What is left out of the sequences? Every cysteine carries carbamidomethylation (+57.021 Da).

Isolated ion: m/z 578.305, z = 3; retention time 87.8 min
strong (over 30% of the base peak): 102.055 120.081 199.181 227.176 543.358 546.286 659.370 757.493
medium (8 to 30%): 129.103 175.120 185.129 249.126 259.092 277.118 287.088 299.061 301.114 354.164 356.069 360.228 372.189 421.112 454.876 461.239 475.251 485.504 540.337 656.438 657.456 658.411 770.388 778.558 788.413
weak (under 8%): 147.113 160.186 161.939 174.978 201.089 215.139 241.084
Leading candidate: IIIAEFEEEIADNVK
Assignment confidence: near certain, 99%
Close rivals: none
Mods: none | Formula: C78H125N17O27 | Intensity explained: 62% | Measured neutral mass: 1731.893 Da
Peak identities:
147.113	y1
360.228	y3
475.251	y4
546.286	y5
659.370	y6
788.413	y7
227.176	b2
540.337	b5
129.103	y1-H2O
199.181	a2
185.129	int(IA)
201.089	int(AE)
241.084	int(EE-H2O)
259.092	int(EE)
277.118	int(EF)
301.114	int(ADN)
461.239	int(IAEF)
102.055	immonium E
120.081	immonium F

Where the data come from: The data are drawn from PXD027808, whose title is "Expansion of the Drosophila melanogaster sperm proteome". Source organism: Drosophila melanogaster. Sample conditions: strain: w1118; material: sperm from seminal vesicles; time: 7 days old; medium: cornmeal medium. Digestion: trypsin. Which instrument? Q Exactive.